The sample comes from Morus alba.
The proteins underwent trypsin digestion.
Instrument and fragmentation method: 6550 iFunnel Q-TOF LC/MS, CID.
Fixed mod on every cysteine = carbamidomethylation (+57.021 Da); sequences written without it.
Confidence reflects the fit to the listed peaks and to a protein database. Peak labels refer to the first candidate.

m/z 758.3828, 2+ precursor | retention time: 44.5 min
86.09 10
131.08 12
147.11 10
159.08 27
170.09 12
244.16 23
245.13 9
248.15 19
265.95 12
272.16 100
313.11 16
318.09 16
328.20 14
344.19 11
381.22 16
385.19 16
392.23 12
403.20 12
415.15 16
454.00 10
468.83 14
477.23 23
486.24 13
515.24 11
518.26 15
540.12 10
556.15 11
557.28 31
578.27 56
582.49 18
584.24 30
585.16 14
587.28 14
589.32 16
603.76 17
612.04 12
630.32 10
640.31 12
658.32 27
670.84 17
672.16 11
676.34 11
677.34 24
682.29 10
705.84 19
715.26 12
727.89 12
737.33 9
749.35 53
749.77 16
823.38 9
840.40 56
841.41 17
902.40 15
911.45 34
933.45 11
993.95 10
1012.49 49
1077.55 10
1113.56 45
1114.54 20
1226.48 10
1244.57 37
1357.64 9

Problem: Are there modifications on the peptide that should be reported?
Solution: None.

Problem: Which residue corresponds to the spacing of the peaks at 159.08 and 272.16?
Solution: The step is 113.08; leucine or isoleucine (L/I) has residue mass 113.08 and matches it.

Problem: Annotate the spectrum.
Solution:
147.11: y1 +K
477.23: y4 +DNT
578.27: y5 +T
677.34: y6 +V
840.40: y7 +Y
911.45: y8 +A
1012.49: y9 +T
1113.56: y10 +T
557.28: y10²⁺
1244.57: y11 +M
1357.64: y12 +L
159.08: b2 +SA
272.16: b3 +L
403.20: b4 +M
676.34: b7 +TTA
344.19: y3-H2O
823.38: y7-NH3
670.84: y12-NH3²⁺
705.84: y13-H2O²⁺
385.19: b4-H2O
486.24: b5-H2O
587.28: b6-H2O
658.32: b7-H2O
749.35: precursor-H2O²⁺
86.09: imm. L/I

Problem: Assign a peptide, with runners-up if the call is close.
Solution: SALMTTAYVTDNTK
Match confidence: highly likely
Next best: none

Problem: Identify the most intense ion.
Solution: Ion: b3. m/z: 272.16. Corresponds to the first 3 residues (SAL), charge 1+.

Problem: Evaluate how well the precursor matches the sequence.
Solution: That is an error of +14.8 ppm, since the calculated m/z is 758.3716.